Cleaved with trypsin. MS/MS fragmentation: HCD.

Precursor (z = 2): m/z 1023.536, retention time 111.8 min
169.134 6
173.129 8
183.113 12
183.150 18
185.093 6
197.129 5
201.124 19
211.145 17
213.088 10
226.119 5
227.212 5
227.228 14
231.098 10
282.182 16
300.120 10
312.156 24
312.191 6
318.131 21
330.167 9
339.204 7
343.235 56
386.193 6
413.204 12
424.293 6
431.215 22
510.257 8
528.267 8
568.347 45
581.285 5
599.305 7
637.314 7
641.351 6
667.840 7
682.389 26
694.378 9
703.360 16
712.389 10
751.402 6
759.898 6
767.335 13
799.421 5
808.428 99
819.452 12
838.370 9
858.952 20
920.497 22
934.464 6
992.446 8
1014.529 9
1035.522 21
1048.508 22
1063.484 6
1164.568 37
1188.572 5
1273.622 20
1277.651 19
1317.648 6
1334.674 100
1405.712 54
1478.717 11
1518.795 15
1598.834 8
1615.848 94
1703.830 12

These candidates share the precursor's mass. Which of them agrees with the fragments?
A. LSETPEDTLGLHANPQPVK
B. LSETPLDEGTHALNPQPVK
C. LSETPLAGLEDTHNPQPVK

Which one? C, LSETPLAGLEDTHNPQPVK. Match counts for b and y ions: 14 for A, 17 for B and 25 for C.

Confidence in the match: high, 90%
Peak labels: {"int PV-CO": 169.134, "a2": 173.129, "b2-H2O": 183.113, "int PL-CO": 183.150, "int PV": 197.129, "b2": 201.124, "int PL": 211.145, "int ET-H2O": 213.088, "int PQ": 226.119, "int ET": 231.098, "int PLA": 282.182, "int SET-H2O": 300.120, "b3-H2O": 312.156, "int TPL": 312.191, "int SET": 318.131, "b3": 330.167, "int PLAG": 339.204, "y3": 343.235, "b4-H2O": 413.204, "b4": 431.215, "b5-H2O": 510.257, "b5": 528.267, "y5": 568.347, "b6": 641.351, "y12²⁺": 667.840, "y6": 682.389, "b7-H2O": 694.378, "y13²⁺": 703.360, "b7": 712.389, "b8-H2O": 751.402, "y14²⁺": 759.898, "y15-H2O²⁺": 799.421, "y15²⁺": 808.428, "y7": 819.452, "y16²⁺": 858.952, "y8": 920.497, "parent-H2O²⁺": 1014.529, "y9": 1035.522, "y10": 1164.568, "y11": 1277.651, "y12-NH3": 1317.648, "y12": 1334.674, "y13": 1405.712, "b14": 1478.717, "y14": 1518.795, "y15-NH3": 1598.834, "y15": 1615.848, "b16": 1703.830}